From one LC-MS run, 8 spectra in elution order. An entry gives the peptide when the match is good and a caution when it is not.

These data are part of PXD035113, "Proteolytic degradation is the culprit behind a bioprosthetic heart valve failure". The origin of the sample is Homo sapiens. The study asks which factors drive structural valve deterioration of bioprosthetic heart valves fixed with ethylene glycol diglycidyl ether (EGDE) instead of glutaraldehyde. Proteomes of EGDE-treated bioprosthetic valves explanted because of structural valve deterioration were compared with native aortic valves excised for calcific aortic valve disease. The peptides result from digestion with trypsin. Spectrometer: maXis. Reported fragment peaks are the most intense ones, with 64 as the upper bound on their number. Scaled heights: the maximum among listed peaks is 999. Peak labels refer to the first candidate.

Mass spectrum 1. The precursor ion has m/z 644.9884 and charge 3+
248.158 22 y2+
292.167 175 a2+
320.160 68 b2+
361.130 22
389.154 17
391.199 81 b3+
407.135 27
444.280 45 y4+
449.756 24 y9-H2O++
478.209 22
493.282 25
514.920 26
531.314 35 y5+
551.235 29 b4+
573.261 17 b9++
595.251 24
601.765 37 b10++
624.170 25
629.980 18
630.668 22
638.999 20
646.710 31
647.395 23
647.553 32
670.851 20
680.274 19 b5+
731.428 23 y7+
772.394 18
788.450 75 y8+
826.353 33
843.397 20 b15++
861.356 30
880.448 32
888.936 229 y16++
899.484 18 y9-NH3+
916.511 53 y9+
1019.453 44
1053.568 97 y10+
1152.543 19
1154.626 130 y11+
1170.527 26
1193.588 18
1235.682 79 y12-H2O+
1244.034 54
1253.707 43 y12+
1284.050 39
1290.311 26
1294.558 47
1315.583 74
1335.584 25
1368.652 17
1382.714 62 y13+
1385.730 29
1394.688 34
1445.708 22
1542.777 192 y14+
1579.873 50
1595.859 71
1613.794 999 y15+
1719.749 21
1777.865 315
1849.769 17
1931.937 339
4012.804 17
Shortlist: {"(cam)-VYAC(cam)EVTHQGLSSPVTK": "fairly high, 85%"}

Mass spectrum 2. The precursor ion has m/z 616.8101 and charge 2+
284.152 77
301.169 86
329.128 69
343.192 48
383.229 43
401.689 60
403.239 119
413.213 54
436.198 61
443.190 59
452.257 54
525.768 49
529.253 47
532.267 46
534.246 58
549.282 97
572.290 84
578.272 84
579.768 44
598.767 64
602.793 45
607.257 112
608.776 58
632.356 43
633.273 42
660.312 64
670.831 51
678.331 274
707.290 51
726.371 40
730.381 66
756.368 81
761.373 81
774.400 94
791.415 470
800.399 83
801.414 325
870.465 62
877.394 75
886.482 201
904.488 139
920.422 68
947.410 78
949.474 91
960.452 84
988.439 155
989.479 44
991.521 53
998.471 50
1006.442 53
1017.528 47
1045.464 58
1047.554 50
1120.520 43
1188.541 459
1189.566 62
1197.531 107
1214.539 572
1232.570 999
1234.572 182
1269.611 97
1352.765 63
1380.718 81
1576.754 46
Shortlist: no confident match

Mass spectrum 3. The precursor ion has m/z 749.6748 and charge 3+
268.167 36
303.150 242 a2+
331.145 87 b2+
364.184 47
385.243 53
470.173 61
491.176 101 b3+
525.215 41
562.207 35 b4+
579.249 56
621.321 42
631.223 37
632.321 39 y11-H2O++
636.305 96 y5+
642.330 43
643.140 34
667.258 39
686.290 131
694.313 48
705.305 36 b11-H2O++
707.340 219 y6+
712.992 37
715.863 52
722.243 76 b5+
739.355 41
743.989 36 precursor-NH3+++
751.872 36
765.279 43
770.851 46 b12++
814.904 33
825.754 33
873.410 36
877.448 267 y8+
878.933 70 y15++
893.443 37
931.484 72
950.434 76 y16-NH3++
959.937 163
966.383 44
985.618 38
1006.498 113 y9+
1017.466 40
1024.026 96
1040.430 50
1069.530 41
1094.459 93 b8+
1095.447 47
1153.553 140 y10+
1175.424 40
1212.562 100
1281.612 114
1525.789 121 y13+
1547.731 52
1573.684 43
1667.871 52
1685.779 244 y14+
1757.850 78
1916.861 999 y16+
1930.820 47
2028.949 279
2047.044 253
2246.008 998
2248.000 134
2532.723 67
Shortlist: {"(cam)-C(cam)LC(cam)AC(cam)PFKFEGIAC(cam)EISK": "medium, 70%"}

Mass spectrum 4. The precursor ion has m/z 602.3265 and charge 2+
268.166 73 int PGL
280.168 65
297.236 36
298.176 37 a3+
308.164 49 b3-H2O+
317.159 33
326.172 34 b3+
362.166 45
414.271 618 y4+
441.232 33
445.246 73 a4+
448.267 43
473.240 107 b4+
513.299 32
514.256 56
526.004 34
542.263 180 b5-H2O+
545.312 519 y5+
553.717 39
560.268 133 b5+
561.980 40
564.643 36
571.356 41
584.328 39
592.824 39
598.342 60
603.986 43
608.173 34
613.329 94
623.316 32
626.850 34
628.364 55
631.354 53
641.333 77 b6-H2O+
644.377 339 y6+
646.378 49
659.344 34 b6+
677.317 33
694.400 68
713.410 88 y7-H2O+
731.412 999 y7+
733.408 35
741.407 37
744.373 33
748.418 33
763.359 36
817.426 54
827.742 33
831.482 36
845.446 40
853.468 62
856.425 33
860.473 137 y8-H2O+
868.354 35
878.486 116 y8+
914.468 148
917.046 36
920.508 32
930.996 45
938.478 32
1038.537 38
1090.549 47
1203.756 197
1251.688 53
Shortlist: {"ET(-h2o)LFSVMPGLK": "low, 55%", "E(-h2o)TLFSVMPGLK": "very low, 35%"}
Same sequence; the site is what is uncertain.

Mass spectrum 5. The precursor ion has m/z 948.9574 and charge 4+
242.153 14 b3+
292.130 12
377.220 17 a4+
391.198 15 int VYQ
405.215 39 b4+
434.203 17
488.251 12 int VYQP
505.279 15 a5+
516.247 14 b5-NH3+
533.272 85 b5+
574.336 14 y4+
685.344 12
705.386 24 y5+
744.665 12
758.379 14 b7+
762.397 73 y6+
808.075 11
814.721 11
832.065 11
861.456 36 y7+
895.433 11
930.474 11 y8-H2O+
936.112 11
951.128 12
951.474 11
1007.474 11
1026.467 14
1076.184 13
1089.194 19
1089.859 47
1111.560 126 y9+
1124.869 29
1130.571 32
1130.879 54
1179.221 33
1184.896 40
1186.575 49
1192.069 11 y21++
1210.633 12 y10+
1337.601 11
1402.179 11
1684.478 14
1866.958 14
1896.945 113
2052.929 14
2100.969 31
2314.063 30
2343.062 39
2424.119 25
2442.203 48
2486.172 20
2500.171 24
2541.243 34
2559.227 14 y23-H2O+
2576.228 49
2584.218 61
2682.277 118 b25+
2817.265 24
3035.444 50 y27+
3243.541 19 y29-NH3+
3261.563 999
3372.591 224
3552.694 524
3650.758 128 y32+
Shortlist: {"AAVYQPQP(ox)HPQ(-nh3)PPPYGHC(cam)VTDSGVVYSVGMQWLK": "very low, 10%", "AAVYQPQPHP(ox)Q(-nh3)PPPYGHC(cam)VTDSGVVYSVGMQWLK": "very low, 10%", "AAVYQPQPH(ox)PQ(-nh3)PPPYGHC(cam)VTDSGVVYSVGMQWLK": "very low, 5%"}
Same sequence; the site is what is uncertain.

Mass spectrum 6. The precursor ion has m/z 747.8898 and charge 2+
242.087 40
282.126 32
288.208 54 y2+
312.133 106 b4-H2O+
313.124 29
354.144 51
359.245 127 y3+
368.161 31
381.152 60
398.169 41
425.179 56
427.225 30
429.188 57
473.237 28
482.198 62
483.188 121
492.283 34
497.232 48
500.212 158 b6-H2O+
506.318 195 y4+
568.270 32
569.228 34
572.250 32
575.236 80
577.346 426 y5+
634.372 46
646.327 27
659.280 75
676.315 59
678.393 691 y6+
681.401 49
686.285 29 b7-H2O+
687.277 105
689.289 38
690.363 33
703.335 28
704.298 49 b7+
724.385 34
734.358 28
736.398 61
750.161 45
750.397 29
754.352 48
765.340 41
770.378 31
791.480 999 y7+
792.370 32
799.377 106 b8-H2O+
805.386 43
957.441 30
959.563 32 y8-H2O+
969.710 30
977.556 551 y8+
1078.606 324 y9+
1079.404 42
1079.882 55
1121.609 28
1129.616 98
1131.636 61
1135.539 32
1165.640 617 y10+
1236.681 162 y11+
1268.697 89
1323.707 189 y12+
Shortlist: {"(cam)-GGSASTWLTAFALR": "medium, 65%"}

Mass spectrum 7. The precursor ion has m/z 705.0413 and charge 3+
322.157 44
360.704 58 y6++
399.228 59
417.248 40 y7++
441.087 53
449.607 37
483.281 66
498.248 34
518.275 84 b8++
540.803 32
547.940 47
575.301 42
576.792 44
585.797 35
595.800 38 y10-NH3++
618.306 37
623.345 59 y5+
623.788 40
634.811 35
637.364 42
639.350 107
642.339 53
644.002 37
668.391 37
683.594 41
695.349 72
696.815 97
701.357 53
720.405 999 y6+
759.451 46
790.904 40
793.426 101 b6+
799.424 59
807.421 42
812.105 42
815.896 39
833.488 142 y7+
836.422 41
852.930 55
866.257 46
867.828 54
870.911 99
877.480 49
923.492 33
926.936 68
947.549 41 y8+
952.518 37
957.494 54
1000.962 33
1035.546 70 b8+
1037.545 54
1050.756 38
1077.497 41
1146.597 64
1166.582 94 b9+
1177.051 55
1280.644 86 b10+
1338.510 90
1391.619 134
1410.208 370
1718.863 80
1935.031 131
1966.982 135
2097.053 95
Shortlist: {"VFK(cam)DVFLEMNIPYSVVR": "very low, 15%", "(cam)-VFKDVFLEMNIPYSVVR": "very low, 10%", "VFKD(cam)VFLEMNIPYSVVR": "very low, 10%"}
Same sequence; the site is what is uncertain.

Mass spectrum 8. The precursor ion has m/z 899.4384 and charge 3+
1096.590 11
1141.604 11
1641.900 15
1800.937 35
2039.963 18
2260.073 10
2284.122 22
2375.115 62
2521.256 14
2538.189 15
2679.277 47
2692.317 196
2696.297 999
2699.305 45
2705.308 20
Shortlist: unknown